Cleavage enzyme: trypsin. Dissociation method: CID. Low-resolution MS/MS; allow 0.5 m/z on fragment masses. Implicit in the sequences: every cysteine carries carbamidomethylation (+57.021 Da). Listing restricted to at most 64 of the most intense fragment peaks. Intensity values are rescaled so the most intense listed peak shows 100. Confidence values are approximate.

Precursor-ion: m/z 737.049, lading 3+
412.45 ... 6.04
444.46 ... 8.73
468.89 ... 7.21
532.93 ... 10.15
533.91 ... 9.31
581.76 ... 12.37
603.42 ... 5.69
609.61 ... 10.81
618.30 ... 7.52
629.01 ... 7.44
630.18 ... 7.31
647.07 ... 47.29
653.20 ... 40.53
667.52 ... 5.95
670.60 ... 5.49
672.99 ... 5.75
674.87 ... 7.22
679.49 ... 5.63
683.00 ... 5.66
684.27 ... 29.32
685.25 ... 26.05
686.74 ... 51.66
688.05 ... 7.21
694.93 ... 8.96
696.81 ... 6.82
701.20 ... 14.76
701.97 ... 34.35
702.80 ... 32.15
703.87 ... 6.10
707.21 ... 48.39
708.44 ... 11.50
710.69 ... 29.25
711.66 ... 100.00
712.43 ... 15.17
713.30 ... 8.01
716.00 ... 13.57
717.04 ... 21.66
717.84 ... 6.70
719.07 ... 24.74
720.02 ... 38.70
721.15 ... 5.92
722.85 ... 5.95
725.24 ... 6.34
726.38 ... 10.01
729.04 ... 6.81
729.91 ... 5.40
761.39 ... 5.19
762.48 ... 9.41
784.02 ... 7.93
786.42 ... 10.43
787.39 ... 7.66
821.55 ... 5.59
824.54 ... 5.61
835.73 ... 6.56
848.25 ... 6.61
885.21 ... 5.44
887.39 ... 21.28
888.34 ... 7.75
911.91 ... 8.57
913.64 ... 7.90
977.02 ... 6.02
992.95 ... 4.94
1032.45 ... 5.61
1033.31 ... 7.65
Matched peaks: nothing assigned
Leading candidate: none found